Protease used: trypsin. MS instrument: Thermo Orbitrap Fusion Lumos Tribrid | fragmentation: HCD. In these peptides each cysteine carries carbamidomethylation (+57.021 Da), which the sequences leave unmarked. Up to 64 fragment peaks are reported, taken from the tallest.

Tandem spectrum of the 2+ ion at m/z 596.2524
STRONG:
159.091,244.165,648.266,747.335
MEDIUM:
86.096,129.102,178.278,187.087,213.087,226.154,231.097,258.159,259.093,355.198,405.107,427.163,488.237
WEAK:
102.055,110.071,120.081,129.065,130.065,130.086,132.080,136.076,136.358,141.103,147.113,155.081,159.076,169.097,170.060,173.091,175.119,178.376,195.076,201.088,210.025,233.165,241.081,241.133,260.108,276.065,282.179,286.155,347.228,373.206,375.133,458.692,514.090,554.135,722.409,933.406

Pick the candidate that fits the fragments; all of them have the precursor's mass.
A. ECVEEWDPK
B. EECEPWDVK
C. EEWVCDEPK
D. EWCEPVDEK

EEWVCDEPK, listed as C.

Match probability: 99%
Peak labels: 159.091 = imm(W), 244.165 = y2, 648.266 = y5, 747.335 = y6, 355.198 = y3-H2O, 231.097 = a2, 427.163 = b3-H2O, 405.107 = CDE internal, 129.102 = y1-H2O, 488.237 = y4, 259.093 = b2, 226.154 = y2-H2O, 258.159 = WV-CO internal, 102.055 = a1, 147.113 = y1, 458.692 = y7-NH3^2, 933.406 = y7, 276.065 = CD internal, 130.086 = y1-NH3, 241.081 = b2-H2O, 375.133 = VCD internal, 286.155 = WV internal, 260.108 = VC internal, 373.206 = y3